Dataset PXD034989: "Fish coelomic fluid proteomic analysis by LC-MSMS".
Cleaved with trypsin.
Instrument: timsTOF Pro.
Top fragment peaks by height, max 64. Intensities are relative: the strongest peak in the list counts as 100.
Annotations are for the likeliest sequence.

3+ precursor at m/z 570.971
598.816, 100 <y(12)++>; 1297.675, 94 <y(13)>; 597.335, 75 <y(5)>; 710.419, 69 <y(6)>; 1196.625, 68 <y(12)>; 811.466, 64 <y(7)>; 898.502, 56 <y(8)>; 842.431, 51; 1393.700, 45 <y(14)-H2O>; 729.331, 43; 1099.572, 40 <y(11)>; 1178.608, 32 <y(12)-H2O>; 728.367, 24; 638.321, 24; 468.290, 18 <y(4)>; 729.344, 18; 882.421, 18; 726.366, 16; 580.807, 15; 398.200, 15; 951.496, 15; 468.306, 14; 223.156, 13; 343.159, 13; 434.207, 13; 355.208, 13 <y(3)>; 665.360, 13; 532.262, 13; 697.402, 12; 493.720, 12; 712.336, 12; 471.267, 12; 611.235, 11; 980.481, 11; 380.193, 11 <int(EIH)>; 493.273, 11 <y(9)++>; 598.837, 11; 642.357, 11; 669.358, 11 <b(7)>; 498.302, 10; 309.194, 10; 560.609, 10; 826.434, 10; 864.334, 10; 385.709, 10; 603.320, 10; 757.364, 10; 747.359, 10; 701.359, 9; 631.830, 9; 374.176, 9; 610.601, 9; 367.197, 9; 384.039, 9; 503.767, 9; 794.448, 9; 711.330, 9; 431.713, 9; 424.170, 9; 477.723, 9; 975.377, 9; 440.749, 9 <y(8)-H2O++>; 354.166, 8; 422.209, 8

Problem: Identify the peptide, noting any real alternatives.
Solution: VTVNTPGGSSTLEIHAK - near certain, 99%